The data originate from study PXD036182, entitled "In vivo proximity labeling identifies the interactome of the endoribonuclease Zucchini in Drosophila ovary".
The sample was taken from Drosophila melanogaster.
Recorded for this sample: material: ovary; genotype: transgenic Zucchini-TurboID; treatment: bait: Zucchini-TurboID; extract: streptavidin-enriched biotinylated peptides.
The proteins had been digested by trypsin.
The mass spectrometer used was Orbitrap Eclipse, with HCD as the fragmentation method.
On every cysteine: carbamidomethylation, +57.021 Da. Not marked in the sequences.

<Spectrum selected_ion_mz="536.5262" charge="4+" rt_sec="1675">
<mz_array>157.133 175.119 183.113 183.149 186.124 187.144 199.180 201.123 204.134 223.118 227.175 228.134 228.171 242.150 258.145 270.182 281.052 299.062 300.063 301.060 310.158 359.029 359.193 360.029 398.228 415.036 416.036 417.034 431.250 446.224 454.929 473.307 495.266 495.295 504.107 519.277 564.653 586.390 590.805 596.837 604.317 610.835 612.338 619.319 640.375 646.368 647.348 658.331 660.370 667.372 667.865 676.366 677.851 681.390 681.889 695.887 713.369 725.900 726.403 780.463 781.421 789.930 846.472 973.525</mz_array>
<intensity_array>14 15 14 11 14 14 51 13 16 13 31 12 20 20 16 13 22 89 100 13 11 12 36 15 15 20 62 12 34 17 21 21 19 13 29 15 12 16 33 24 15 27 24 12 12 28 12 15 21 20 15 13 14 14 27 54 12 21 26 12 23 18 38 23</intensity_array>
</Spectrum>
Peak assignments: {"204.13": "y2 +GK", "495.27": "y5 +PGH", "658.33": "y6 +Y", "186.12": "y2-H2O"}
Possible identities:
1. M(ox)KIGLCAFSGYKIYPGHGK	0.60
Measured neutral mass: 2142.076 Da